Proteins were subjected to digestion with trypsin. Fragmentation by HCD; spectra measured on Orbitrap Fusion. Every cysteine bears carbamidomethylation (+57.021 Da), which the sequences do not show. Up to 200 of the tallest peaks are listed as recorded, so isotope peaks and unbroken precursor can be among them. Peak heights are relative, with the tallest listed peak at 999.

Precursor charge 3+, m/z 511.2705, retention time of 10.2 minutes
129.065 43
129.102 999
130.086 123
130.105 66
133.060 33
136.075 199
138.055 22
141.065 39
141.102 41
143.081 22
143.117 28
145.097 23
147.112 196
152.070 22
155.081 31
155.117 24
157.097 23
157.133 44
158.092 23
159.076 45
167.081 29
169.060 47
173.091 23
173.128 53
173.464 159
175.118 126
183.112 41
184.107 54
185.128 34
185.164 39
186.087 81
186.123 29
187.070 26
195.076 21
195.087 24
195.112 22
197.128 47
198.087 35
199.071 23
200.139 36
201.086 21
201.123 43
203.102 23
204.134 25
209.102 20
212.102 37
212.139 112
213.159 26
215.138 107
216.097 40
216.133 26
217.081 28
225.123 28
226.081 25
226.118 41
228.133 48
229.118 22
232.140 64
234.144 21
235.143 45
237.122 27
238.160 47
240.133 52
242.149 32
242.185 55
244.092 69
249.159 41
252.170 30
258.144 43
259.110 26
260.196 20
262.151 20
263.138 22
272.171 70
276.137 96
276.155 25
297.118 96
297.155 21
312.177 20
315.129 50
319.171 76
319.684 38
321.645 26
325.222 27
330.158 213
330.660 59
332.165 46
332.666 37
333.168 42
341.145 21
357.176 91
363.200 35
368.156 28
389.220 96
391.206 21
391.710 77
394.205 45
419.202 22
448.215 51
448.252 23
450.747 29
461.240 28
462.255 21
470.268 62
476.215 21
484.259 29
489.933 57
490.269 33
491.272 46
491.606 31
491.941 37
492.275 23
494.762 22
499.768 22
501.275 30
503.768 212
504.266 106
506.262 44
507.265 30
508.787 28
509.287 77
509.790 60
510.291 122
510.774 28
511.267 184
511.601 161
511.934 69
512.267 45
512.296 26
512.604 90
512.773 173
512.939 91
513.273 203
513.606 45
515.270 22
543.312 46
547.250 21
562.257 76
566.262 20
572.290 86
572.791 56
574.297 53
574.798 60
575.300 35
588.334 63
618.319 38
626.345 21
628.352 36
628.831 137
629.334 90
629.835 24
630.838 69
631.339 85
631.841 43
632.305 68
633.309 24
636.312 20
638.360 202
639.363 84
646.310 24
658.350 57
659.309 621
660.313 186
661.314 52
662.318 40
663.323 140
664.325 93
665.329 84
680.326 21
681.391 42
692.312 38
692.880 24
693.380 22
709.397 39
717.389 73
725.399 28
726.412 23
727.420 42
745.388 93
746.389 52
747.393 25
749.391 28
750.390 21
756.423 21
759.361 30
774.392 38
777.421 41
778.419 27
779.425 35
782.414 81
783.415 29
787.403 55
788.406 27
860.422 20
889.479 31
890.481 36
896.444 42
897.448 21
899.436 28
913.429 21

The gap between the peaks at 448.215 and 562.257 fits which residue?
Measured gap 114.042 versus residue mass 114.043: a match to asparagine (N).

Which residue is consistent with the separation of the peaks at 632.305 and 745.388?
Observed 113.083, residue mass 113.084, matched to leucine or isoleucine (L/I).

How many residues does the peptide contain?
Number of residues: 13.

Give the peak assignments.
175.118 y1; 262.151 y2; 319.171 y3; 448.215 y4; 562.257 y5; 659.309 y6; 330.158 y6^2; 787.403 y7; 394.205 y7^2; 450.747 y8^2; 515.270 y9^2; 572.290 y10^2; 628.831 y11^2; 692.880 y12^2; 462.255 y12^3; 276.137 b2; 389.220 b3; 195.112 b3^2; 632.305 b5; 745.388 b6; 158.092 y1-17; 216.097 y4-17^2; 321.645 y6-17^2; 506.262 y9-18^2; 212.139 b2-64; 259.110 b2-17; 325.222 b3-64; 681.391 b6-64; 717.389 a6; 489.933 parent-64^3; 511.267 parent^3; 341.145 int. PNE; 357.176 int. LNE; 330.660 y6^2+i; 490.269 parent-64^3+i; 511.601 parent^3+i; 511.934 parent^3+2i; 512.267 parent^3+3i; 572.791 y10^2+i; 629.334 y11^2+i; 629.835 y11^2+2i; 633.309 b5+i; 660.313 y6+i; 661.314 y6+2i; 662.318 y6+3i; 693.380 y12^2+i; 746.389 b6+i; 747.393 b6+2i; 788.406 y7+i

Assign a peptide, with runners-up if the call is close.
M[+15.9949]KLNELKPNEGSR
Confidence: 99%